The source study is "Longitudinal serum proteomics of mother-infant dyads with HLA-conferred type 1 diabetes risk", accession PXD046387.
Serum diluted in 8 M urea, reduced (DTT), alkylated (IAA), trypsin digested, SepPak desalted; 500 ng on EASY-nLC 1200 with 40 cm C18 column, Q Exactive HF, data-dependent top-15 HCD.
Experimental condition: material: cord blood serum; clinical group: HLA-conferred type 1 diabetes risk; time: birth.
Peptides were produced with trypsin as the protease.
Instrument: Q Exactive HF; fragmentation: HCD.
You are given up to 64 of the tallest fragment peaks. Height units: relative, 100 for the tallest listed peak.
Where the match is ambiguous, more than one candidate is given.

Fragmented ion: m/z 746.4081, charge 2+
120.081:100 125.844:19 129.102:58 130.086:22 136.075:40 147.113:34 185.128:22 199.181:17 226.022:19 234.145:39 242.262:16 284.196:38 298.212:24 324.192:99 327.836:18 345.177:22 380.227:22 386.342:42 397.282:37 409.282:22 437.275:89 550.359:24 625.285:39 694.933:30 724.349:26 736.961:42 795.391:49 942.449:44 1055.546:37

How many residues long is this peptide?
It contains 13 residues.

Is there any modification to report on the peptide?
Yes, the peptide is modified: cyclisation to pyroglutamate on the N-terminus.

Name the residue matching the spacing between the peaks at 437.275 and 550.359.
They sit 113.084 apart, and that matches leucine or isoleucine (L/I) (residue mass 113.084).

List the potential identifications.
[Gln->pyro-Glu]-QIVLLFAVFDESK [99%]

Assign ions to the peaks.
120.08 (imm(F)), 324.19 (b3), 437.28 (b4), 129.10 (y1-H2O), 795.39 (y7), 942.45 (y8), 234.15 (y2), 625.29 (y5), 1055.55 (y9), 147.11 (y1), 724.35 (y6), 550.36 (b5), 345.18 (y3-H2O), 409.28 (a4), 130.09 (y1-NH3)

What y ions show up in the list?
y1, y2, y5, y6, y7, y8 and y9.

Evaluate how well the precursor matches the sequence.
The error is -0.3 ppm relative to the theoretical m/z of 746.4083.

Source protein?
Coagulation factor V (F5, P12259), residues 210 to 222.